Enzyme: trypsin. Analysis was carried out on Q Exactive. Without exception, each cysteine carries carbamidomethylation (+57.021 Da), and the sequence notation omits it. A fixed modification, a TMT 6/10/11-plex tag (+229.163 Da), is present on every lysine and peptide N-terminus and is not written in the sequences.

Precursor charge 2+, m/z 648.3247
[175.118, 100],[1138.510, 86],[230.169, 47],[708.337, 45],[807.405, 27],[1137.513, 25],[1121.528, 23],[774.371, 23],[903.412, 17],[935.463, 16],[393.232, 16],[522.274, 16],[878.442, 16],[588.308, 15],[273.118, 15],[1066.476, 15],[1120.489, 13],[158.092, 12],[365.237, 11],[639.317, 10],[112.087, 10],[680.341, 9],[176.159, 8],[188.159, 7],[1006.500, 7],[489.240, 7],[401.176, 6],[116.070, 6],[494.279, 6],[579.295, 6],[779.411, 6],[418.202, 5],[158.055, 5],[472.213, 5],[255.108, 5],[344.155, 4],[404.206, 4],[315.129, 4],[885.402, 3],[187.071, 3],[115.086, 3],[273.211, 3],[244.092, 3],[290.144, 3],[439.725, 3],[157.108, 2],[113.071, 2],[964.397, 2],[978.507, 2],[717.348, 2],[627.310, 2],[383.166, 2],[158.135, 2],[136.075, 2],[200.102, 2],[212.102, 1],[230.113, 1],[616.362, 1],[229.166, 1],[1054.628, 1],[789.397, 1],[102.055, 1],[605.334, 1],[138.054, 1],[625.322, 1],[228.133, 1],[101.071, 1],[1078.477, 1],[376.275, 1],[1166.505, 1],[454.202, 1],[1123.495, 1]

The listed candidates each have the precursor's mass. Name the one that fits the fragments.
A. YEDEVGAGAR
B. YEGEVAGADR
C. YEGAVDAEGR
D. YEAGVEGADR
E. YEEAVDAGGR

Candidate B. Number of matched b and y ions: 6 for A, 17 for B, 9 for C, 11 for D and 6 for E.

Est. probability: 0.99
Labelled peaks: 175.118 y1, 290.144 y2, 418.202 y4, 489.240 y5, 588.308 y6, 717.348 y7, 774.371 y8, 903.412 y9, 393.232 b1, 522.274 b2, 579.295 b3, 708.337 b4, 807.405 b5, 878.442 b6, 935.463 b7, 1006.500 b8, 1121.528 b9, 157.108 y1-H2O, 158.092 y1-NH3, 273.118 y2-NH3, 344.155 y3-NH3, 401.176 y4-NH3, 472.213 y5-NH3, 885.402 y9-H2O, 789.397 b5-H2O, 365.237 a1, 494.279 a2, 680.341 a4, 779.411 a5, 978.507 a8, 639.317 prec-H2O²⁺, 187.071 int. EG, 200.102 int. AGA, 228.133 int. VAG, 244.092 int. GAD, 315.129 int. AGAD, 102.055 imm. E, 112.087 imm. R-NH3, 136.075 imm. Y, 230.169 whole tag